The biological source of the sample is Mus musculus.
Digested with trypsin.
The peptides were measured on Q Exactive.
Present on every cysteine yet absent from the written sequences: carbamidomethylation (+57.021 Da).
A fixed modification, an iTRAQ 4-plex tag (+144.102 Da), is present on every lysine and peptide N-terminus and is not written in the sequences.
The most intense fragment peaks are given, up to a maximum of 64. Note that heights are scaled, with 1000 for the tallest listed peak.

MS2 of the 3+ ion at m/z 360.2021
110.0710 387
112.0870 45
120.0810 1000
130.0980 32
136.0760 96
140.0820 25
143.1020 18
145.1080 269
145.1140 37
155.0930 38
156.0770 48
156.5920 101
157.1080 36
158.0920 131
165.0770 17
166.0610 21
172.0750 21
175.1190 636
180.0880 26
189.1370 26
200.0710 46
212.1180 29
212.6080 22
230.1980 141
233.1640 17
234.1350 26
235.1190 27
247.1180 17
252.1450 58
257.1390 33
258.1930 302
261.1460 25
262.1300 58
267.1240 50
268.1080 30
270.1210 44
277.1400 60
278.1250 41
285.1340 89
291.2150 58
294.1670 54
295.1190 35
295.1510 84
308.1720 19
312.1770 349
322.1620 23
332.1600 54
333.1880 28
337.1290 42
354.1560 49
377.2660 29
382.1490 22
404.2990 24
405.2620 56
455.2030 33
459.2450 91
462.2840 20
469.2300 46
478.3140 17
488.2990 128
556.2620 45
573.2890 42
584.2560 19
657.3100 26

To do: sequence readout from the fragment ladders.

The 3+ precursor at m/z 360.2021 corresponds to a neutral mass of 1077.584 Da.

y series, reading in from the C-terminus, initial value water plus a proton (19.018):
y1 175.1190: +156.1012 = R
y2 312.1770: +137.0580 = H
y3 459.2450: +147.0680 = F
y4 573.2890: +114.0440 = N
Interval from the last y ion to the full peptide (MH+): 505.30 = a stretch that the mass alone does not identify

b fragments, read from the N-terminus, starting with one proton (1.007):
b1 258.1930: +257.1857 = L/I with the terminal +144.10
b2 405.2620: +147.0690 = F

Given the precursor mass, the b ion at 405.2620 and the y ion at 573.2890 break bonds that are 101.05 apart: T

Peptide matched to the spectrum: LFTNFHR, computed mass 1077.584 Da. Telling L from I takes more than these masses.

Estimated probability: 0.99
Peaks accounted for: immonium H at 110.07 | immonium R-NH3 at 112.09 | immonium F at 120.08 | cleaved tag at 145.11 | y2(2+) at 156.59 | y1-H2O at 157.11 | y1-NH3 at 158.09 | y1 at 175.12 | a1 at 230.20 | int(FH-CO) at 257.14 | b1 at 258.19 | int(FH) at 285.13 | y2-H2O at 294.17 | y2-NH3 at 295.15 | y2 at 312.18 | a2 at 377.27 | b2 at 405.26 | y3 at 459.25 | a3 at 478.31 | b3-H2O at 488.30 | y4-NH3 at 556.26 | y4 at 573.29 | y5-NH3 at 657.31